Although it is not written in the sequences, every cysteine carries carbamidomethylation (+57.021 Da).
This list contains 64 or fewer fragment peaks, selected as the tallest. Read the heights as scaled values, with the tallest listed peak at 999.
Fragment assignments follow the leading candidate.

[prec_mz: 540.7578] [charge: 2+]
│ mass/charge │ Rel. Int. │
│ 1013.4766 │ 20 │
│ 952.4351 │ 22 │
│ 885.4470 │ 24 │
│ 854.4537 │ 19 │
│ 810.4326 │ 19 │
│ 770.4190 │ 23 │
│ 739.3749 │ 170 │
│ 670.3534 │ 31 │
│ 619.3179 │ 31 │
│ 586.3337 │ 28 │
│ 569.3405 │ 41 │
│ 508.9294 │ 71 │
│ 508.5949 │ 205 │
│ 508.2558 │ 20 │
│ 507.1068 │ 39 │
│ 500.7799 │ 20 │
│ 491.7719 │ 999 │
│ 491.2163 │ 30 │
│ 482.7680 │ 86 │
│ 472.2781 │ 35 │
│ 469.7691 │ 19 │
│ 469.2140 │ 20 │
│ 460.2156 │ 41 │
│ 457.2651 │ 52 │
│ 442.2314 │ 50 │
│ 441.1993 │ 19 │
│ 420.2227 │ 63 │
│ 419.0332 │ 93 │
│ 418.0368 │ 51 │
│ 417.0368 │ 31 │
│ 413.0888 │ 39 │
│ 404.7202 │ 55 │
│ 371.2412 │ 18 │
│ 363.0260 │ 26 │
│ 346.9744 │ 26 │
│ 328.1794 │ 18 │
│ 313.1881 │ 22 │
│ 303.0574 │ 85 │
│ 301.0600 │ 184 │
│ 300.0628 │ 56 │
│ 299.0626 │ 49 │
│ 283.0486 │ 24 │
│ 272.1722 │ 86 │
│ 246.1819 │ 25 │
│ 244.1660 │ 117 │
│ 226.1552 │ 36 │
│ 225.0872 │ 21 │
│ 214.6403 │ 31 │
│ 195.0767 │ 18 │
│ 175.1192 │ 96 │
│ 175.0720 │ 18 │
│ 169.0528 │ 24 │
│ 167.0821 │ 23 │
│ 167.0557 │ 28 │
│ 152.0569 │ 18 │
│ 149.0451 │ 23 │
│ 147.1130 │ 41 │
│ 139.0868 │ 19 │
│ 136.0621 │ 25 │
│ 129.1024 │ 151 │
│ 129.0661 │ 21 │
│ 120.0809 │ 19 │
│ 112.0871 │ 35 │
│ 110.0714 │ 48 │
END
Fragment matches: 147.1130 y1 +K; 244.1660 y2 +P; 670.3534 b6; 129.1024 y1-18; 226.1552 y2-18; 313.1881 y3-98; 739.3749 b7-98; 491.7719 p-98^2
Best hit: KEIANNS(ph)PK - 99%
Mods: phosphorylation on S7 | Calculated monoisotopic mass: 1079.5012 Da | Precursor error: -0.2 ppm | Backbone bonds with an ion: 3 of 8 | Precursor neutral mass: 1079.501 Da

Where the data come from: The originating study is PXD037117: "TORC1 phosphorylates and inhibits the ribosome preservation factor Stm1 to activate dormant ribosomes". Species listed for the study: Saccharomyces cerevisiae and Homo sapiens. Experimental condition: extract: phosphopeptides (Fe(III)-IMAC enrichment). The mass spectrometer was Orbitrap Fusion Lumos.